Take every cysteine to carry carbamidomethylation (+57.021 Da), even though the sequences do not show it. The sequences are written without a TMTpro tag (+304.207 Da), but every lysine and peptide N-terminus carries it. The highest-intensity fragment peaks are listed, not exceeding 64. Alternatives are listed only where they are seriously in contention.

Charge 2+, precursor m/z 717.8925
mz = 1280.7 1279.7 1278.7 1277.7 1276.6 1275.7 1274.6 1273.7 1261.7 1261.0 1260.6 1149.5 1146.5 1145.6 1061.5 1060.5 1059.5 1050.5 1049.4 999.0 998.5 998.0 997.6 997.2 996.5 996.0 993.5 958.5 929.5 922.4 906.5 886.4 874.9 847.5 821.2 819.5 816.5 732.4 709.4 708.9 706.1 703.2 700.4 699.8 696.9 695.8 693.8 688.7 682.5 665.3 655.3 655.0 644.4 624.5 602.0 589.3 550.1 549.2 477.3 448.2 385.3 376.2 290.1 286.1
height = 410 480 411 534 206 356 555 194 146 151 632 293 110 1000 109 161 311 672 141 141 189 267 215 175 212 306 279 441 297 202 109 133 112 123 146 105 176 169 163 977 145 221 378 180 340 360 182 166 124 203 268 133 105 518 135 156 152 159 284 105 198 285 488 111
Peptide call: ATPELITDDR
Reliability: confident
Calculated monoisotopic mass: 1433.7687 Da | Precursor mass error: +1.2 ppm | Backbone bonds with an ion: 7 of 9 | Protein match: Glycerol operon regulatory protein (KY5_7060c, A0A291QKI3) | Protein positions: 227-236 | Observed mass: 1433.770 Da | Order taken from the database: P3-E4, T7-D8
Annotated peaks: 290.1 -> y2 | 376.2 -> b1 | 477.3 -> b2 | 708.9 -> prec-H2O 2+ | 732.4 -> y6 | 816.5 -> b5 | 929.5 -> b6 | 958.5 -> y8 | 1059.5 -> y9 | 1060.5 -> y9 isotope | 1145.6 -> b8 | 1146.5 -> b8 isotope | 1260.6 -> b9

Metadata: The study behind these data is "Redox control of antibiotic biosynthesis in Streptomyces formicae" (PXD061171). The specimen is from Streptomyces formicae. Conditions of this sample: material: whole-cell biomass; medium: SFM agar; time: 5 days growth. The protease used was trypsin. Instrument: Orbitrap Eclipse; fragmentation: CID. Fragment masses are of low resolution, good to about 0.5 m/z.